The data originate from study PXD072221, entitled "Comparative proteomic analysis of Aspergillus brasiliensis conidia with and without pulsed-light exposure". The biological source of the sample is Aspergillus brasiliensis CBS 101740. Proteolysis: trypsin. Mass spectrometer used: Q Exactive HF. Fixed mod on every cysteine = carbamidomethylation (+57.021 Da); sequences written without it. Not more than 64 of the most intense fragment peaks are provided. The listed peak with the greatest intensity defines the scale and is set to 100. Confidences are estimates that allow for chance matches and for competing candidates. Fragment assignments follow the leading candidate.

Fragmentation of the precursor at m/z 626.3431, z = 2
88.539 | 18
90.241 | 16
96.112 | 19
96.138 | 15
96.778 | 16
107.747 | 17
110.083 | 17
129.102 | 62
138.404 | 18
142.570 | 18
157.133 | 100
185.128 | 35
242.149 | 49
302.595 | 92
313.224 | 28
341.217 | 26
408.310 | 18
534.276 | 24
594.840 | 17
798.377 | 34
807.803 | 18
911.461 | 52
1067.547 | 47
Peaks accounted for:
* 798.377 = y6
* 911.461 = y7 +I
* 1067.547 = y9 +GV
* 534.276 = y9++
* 185.128 = b2 +AI
* 242.149 = b3 +G
* 341.217 = b4 +V
* 129.102 = y1-H2O
* 157.133 = a2
* 313.224 = a4
Peptide: AIGVIYEACKK [0.90]
Theoretical neutral mass: 1250.6693 Da | Intensity explained: 61% | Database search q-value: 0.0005 | Observed mass: 1250.672 Da | Order not shown by the fragments: A1-I2, Y6-K11